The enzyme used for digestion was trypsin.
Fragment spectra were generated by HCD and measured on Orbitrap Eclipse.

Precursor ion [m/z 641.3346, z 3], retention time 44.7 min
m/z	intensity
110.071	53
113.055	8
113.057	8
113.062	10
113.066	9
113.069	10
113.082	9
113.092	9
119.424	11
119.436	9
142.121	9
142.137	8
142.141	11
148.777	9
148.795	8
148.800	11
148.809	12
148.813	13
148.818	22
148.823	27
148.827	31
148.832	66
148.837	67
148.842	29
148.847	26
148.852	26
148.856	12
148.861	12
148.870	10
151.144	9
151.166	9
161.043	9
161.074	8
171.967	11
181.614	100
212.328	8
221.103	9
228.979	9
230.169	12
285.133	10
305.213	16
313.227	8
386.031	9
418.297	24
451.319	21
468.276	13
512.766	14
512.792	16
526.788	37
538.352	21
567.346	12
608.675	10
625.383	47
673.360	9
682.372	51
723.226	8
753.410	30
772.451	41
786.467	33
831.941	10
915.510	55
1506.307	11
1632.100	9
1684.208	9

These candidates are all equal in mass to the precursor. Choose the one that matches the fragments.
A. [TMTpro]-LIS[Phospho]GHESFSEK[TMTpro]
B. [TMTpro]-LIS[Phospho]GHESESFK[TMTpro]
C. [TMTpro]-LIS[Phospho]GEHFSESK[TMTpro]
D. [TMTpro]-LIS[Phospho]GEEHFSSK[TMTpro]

Candidate D.

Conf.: firm
Peak labels: 915.510: b6-98, 110.071: H immonium, 625.383: y3, 772.451: y4, 526.788: b7-98^2, 786.467: b5-98, 418.297: b1, 538.352: y2, 451.319: y1, 305.213: tag ion, 608.675: parent-98^3